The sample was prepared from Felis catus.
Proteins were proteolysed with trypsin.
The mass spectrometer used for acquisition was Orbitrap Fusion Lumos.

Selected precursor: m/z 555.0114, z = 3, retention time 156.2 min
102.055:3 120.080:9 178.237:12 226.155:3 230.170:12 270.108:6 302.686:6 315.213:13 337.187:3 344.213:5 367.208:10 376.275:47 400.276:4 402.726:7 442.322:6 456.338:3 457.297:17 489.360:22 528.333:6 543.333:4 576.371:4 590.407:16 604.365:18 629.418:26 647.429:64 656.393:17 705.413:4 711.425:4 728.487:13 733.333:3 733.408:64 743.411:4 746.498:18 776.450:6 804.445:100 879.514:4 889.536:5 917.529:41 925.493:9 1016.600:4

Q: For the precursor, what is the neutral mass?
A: Take the m/z, subtract 1.00728, multiply what remains by 3, and you get 1662.012 Da.

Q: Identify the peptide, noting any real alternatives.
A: [TMT6plex]-NLFEALVGTLK[TMT6plex]
Confidence: 0.99

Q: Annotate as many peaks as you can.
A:
ion	m/z
b_5	804.445
y_4	647.429
b_4	733.408
y_1	376.275
b_6	917.529
y_4-18	629.418
y_2	489.360
y_5	746.498
b_3	604.365
b_2	457.297
y_3	590.407
y_4-18(2+)	315.213
y_5-18	728.487
intact tag	230.170
imm F	120.080
a_5	776.450
a_6	889.536
b_1	344.213
b_7	1016.600
a_3	576.371
a_4	705.413
imm E	102.055

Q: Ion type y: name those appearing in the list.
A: y1, y2, y3, y4 and y5.

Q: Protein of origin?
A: Costars family protein ABRACL (ABRACL, A0ABI7X2B7), residues 89 to 99.

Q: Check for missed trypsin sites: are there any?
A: Zero missed sites.

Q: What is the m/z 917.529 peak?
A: m/z 917.529 is due to b_6, that is, the first 6 residues (NLFEAL), charge 1+.